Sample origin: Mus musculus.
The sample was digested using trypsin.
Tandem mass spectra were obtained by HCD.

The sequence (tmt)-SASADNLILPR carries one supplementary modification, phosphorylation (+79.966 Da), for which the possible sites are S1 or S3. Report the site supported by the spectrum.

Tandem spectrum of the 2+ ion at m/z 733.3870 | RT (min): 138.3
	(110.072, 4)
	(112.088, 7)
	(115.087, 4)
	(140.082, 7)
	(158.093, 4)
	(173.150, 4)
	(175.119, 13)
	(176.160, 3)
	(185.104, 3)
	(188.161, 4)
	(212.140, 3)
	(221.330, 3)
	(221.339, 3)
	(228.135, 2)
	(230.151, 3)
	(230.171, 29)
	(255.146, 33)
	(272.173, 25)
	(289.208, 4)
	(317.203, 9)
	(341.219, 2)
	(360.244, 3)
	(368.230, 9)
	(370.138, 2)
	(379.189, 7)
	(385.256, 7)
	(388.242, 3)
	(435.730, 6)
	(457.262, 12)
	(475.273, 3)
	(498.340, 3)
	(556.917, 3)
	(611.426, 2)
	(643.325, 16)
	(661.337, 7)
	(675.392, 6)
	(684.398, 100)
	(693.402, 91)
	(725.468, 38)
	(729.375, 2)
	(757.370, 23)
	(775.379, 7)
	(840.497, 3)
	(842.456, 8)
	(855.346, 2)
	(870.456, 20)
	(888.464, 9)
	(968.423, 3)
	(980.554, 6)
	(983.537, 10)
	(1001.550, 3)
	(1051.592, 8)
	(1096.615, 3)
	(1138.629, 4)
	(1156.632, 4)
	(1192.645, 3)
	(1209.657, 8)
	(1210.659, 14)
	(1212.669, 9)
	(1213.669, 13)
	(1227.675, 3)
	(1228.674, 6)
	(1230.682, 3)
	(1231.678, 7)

With the modification on S3 there is a fit to b1 at 317.203 and b2 at 388.242; with it on S1 there is not. So it is S3: (tmt)-SAS(ph)ADNLILPR.

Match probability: 0.99
Matched peaks: 112.09 (Imm-R-NH3), 158.09 (y1-NH3), 175.12 (y1), 228.14 (int. NL), 230.17 (tag ion), 255.15 (y2-NH3), 272.17 (y2), 289.21 (a1), 317.20 (b1), 341.22 (int. NLI), 360.24 (a2), 368.23 (y3-NH3), 385.26 (y3), 388.24 (b2), 457.26 (b3-H3PO4), 498.34 (y4), 611.43 (y5), 643.33 (b5-H3PO4), 684.40 (precursor-H3PO4^2+), 725.47 (y6), 757.37 (b6-H3PO4), 840.50 (y7), 855.35 (b6), 870.46 (b7-H3PO4), 968.42 (b7), 980.55 (y9-H3PO4), 983.54 (b8-H3PO4), 1051.59 (y10-H3PO4), 1096.62 (b9-H3PO4)